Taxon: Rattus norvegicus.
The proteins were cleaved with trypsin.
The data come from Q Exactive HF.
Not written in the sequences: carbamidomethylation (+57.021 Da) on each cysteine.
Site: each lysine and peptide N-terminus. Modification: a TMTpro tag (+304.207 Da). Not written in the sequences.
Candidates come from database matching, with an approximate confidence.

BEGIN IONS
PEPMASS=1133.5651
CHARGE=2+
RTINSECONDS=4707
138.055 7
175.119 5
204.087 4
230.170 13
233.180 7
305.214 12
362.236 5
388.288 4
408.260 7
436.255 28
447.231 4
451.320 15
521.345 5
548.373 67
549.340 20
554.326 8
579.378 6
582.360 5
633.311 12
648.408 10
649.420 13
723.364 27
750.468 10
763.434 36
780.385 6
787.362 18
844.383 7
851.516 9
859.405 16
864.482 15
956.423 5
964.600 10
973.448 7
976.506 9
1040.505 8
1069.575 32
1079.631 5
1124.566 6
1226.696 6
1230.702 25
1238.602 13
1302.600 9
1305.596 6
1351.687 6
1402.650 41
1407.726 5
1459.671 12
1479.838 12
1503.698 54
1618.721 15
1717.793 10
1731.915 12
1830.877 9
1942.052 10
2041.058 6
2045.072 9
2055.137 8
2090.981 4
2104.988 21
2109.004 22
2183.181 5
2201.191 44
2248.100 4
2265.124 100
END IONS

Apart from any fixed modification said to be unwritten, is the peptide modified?
Modifications to report: none.

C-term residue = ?
The residue is arginine (R).

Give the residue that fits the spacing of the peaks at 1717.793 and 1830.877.
A gap of 113.084 fits leucine or isoleucine (L/I), residue mass 113.084.

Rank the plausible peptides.
MIVDTPGFQNPEWGGSAR (confidence 99%)

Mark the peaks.
y1 = 175.119; y5 = 447.231; y6 = 633.311; y8 = 859.405; y9 = 973.448; y12 = 1305.596; y13 = 1402.650; y14 = 1503.698; y15 = 1618.721; y16 = 1717.793; y17 = 1830.877; b1 = 436.255; b2 = 549.340; b3 = 648.408; b4 = 763.434; b5 = 864.482; b10 = 1407.726; y9-17 = 956.423; a1 = 408.260; a2 = 521.345; precursor-18(2+) = 1124.566; cleaved tag = 305.214

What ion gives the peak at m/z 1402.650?
m/z 1402.650 is assigned as y13, that is, the last 13 residues (PGFQNPEWGGSAR), charge 1+.

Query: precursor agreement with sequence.
The calculated m/z comes out at 1133.5659, for an error of -0.7 ppm.

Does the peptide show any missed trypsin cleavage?
No missed sites.